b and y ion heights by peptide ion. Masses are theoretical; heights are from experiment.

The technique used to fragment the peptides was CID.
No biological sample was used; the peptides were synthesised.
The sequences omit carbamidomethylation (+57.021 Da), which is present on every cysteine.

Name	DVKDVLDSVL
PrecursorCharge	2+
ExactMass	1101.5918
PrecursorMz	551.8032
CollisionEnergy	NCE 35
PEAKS
215.103  4 b2
231.170  10 y2
279.150  1 b5++
318.202  8 y3
343.198  6 b3
393.206  3 b7++
433.229  32 y4
436.722  10 b8++
444.755  3 y8++
458.225  4 b4
486.256  100 b9++
494.290  3 y9++
546.313  1 y5
557.293  5 b5
645.382  1 y6
670.377  46 b6
760.409  7 y7
785.404  19 b7
872.436  32 b8
888.504  11 y8
971.504  33 b9
987.572  1 y9

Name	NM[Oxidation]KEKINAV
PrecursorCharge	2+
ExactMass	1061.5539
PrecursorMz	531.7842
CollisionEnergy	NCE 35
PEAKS
189.123  8 y2
260.115  7 b4++
262.086  24 b2
303.166  7 y3
324.163  1 b5++
337.198  1 y6++
380.705  3 b6++
390.181  6 b3
401.245  11 y7++
416.250  11 y4
437.726  21 b7++
473.245  100 b8++
474.763  33 y8++
519.223  10 b4
544.345  14 y5
647.318  9 b5
673.388  26 y6
760.402  19 b6
801.483  44 y7
874.445  6 b7
945.482  6 b8
948.518  1 y8

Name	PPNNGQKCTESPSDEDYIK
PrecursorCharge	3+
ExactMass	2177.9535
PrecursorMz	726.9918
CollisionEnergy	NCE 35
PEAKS
212.134  1 y3++
260.197  2 y2
309.156  4 b3
423.199  24 b4
423.260  24 y3
435.198  2 y7++
448.706  13 b8++
480.220  6 b5
483.724  31 y8++
499.230  7 b9++
527.240  11 y9++
538.287  13 y4
563.751  13 b10++
607.267  21 b11++
608.279  36 b6
642.286  6 y11++
655.793  13 b12++
667.330  27 y5
699.309  15 b13++
736.374  24 b7
756.823  31 b14++
782.357  11 y6
786.348  7 y13++
821.344  8 b15++
869.389  26 y7
878.858  81 b16++
878.888  81 y15++
935.910  6 y16++
960.389  21 b17++
966.441  100 y8
992.931  7 y17++
997.452  3 b9
1053.474  62 y9
1126.495  9 b10
1182.516  12 y10
1213.527  10 b11
1283.564  13 y11
1397.611  1 b13
1443.594  4 y12
1571.689  1 y13

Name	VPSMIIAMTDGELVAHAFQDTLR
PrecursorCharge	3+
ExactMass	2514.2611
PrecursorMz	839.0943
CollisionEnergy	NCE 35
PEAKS
284.160  1 b3
288.203  1 y2
389.251  5 y3
390.206  2 y6++
415.201  5 b4
494.254  4 y8++
504.278  3 y4
528.285  12 b5
529.773  3 y9++
579.307  5 y10++
632.336  3 y5
635.849  4 y11++
641.369  8 b6
700.370  3 y12++
712.406  6 b7
728.881  19 y13++
779.405  11 y6
786.394  14 y14++
833.421  1 b16++
843.447  1 b8
850.442  10 y7
868.939  3 b17++
902.438  41 y16++
937.957  78 y17++
942.473  2 b18++
944.494  2 b9
987.501  14 y8
994.499  100 y18++
1051.041  44 y19++
1058.538  10 y9
1059.521  8 b10
1064.016  5 b20++
1114.540  2 b21++
1116.543  18 b11
1116.561  18 y20++
1157.606  5 y10
1160.077  46 y21++
1171.082  3 b22++
1208.604  4 y22++
1245.585  4 b12
1270.690  2 y11
1358.669  2 b13
1399.733  1 y12
1456.754  2 y13
1457.738  2 b14
1528.775  1 b15

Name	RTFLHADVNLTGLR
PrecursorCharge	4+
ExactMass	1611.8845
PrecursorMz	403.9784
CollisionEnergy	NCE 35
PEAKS
129.582  1 b2++
144.605  1 y2++
173.116  2 y3++
175.119  2 y1
203.116  1 b3++
219.127  1 b5+++
223.640  14 y4++
258.156  1 b2
280.182  4 y5++
281.149  1 b7+++
288.203  5 y2
314.171  4 b8+++
328.187  21 b5++
337.203  1 y6++
345.224  69 y3
352.186  7 b9+++
363.706  5 b6++
365.868  1 y10+++
389.880  22 b10+++
403.563  1 y11+++
405.224  3 b3
421.219  13 b7++
423.563  100 b11+++
442.570  1 b12+++
446.272  38 y4
452.586  1 y12+++
470.754  21 b8++
479.769  4 y9++
480.265  3 b13+++
486.268  1 y13+++
518.309  20 b4
527.775  66 b9++
548.299  1 y10++
559.356  3 y5
584.317  40 b10++
604.841  1 y11++
634.841  1 b11++
655.367  8 b5
673.399  1 y6
678.375  1 y12++
726.405  1 b6
841.432  1 b7
940.500  1 b8
958.532  1 y9
1054.543  1 b9

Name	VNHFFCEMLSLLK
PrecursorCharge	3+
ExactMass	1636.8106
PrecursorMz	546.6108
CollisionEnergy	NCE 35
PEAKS
176.092  1 b3++
187.144  5 y3++
214.119  1 b2
230.660  4 y4++
260.197  10 y2
287.202  7 y5++
323.161  5 b5++
351.178  5 b3
352.722  14 y6++
373.281  17 y3
403.176  26 b6++
417.244  4 y7++
460.313  64 y4
467.697  70 b7++
497.259  46 y8++
498.246  25 b4
533.218  69 b8++
570.793  8 y9++
573.397  100 y5
589.760  17 b9++
633.276  7 b10++
644.327  17 y10++
645.314  27 b5
689.818  20 b11++
704.438  98 y6
712.857  4 y11++
746.360  32 b12++
769.878  16 y12++
805.345  11 b6
833.480  59 y7
934.388  14 b7
993.511  10 y8
1065.428  2 b8

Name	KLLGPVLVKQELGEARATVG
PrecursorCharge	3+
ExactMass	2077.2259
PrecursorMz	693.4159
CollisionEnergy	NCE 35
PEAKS
242.186  3 b2
252.150  1 y5++
255.176  1 b5++
276.155  1 y3
287.669  1 y6++
304.710  1 b6++
347.193  1 y4
352.190  1 y7++
355.270  5 b3
361.252  1 b7++
410.786  2 b8++
412.292  4 b4
437.243  1 y9++
474.834  1 b9++
503.294  6 y5
509.345  1 b5
538.863  7 b10++
565.794  3 y11++
574.331  18 y6
603.384  15 b11++
608.413  9 b6
629.841  18 y12++
659.926  29 b12++
679.375  5 y13++
703.373  10 y7
721.497  11 b7
735.917  5 y14++
752.958  8 b14++
760.395  55 y8
785.452  1 y15++
788.477  4 b15++
820.565  26 b8
833.978  25 y16++
862.489  48 y17++
866.528  5 b16++
873.479  32 y9
902.046  4 b17++
919.031  100 y18++
948.660  16 b9
952.570  10 b18++
975.573  78 y19++
1002.104  1 b19++
1002.521  18 y10
1076.719  1 b10
1130.580  12 y11
1205.762  1 b11
1258.675  3 y12
1357.743  2 y13
1470.828  1 y14
1723.970  1 y17

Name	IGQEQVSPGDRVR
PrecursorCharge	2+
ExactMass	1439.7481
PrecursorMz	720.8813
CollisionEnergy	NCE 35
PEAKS
274.187  29 y2
299.171  13 b3
350.198  3 y6++
393.714  5 y7++
428.214  13 b4
430.288  100 y3
443.249  11 y8++
507.278  49 y9++
545.315  4 y4
556.273  14 b5
571.799  13 y10++
584.291  6 b11++
602.337  3 y5
633.826  3 b12++
635.829  18 y11++
655.341  24 b6
664.339  32 y12++
699.390  36 y6
742.373  16 b7
786.422  17 y7
839.426  4 b8
885.490  12 y8
896.447  2 b9
1011.474  34 b10
1013.549  4 y9
1142.591  2 y10
1167.575  14 b11
1266.644  34 b12
1270.650  1 y11

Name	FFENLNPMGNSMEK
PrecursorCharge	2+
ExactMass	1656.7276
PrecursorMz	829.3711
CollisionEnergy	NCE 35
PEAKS
276.155  2 y2
295.144  5 b2
407.196  4 y3
424.187  5 b3
447.196  1 y8++
494.228  9 y4
504.218  3 y9++
538.230  5 b4
560.760  1 y10++
608.271  5 y5
651.314  24 b5
665.292  19 y6
682.303  10 y12++
755.837  5 y13++
765.357  51 b6
796.333  4 y7
862.409  1 b7
893.386  100 y8
993.450  6 b8
1007.428  58 y9
1050.471  2 b9
1120.513  9 y10
1164.514  4 b10
1234.555  13 y11
1251.546  2 b11
1363.598  6 y12
1382.587  2 b12
1511.629  5 b13